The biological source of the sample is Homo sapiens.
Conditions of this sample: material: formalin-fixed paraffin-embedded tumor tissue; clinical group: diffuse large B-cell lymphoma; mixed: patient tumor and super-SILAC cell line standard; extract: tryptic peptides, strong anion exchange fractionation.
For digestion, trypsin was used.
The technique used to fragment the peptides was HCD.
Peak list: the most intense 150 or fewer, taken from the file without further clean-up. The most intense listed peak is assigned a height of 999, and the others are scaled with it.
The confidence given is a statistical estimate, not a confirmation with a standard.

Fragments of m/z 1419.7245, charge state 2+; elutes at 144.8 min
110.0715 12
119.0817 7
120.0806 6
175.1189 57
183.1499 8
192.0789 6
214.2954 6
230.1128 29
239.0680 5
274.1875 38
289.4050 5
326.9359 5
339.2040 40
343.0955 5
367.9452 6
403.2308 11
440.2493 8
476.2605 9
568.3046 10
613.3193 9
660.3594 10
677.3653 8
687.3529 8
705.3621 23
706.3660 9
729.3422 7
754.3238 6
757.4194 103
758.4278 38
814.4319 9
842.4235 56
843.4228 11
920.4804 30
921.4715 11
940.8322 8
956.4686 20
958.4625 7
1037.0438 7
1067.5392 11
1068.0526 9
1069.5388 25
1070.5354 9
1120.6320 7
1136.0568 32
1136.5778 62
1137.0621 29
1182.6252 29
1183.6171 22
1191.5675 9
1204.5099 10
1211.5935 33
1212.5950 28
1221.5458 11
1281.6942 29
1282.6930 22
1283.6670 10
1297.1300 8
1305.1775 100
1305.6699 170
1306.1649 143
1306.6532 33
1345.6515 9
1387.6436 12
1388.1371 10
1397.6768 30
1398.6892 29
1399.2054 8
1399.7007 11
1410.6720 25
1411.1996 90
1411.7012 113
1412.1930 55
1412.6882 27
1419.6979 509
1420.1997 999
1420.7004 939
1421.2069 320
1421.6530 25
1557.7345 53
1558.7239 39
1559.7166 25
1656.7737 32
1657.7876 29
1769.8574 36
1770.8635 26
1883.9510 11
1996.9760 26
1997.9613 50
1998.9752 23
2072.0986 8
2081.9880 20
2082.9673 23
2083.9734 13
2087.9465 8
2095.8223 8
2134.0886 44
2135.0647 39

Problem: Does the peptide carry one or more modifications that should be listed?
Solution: Yes, the peptide is modified: carbamidomethylation on C12.

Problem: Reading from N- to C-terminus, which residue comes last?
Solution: Arginine [R].

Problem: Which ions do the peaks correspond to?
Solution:
110.0715,H immonium
120.0806,F immonium
175.1189,y1
230.1128,b2
274.1875,y2
339.2040,internal QPL
403.2308,y3
440.2493,b4
476.2605,internal PLQH
568.3046,b5
613.3193,internal PLQHH
660.3594,y6
677.3653,a6
687.3529,b6-H2O
705.3621,b6
706.3660,b6 isotope
757.4194,y7
758.4278,y7 isotope
814.4319,b14++
842.4235,b7
843.4228,b7 isotope
920.4804,y8
956.4686,b8
1067.5392,y9
1069.5388,b9
1070.5354,b9 isotope
1136.0568,y20++
1182.6252,b10
1191.5675,y21-NH3++
1211.5935,y11
1212.5950,y11 isotope
1281.6942,b11
1282.6930,b11 isotope
1305.1775,y23++
1305.6699,y23++ isotope
1306.1649,y23++ 2nd isotope
1397.6768,y13
1398.6892,y13 isotope
1399.7007,y13 2nd isotope
1411.1996,p-NH3++
1411.7012,p-NH3++ isotope
1412.1930,p-NH3++ 2nd isotope
1412.6882,p-NH3++ 3rd isotope
1557.7345,y14
1656.7737,y15
1657.7876,y15 isotope
1769.8574,y16
1770.8635,y16 isotope
1996.9760,y18
2081.9880,b18
2134.0886,y19

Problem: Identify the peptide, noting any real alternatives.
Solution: TQPLQHHNLLVC(cam)SVSGFYPGSIEVR
Estimated confidence: 99%
Also possible: none

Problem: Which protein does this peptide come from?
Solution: HLA class II histocompatibility antigen, DRB1 beta chain (HLA-DRB1, P01911), residues 135 to 159 (not unique: other genes encoding it, 1).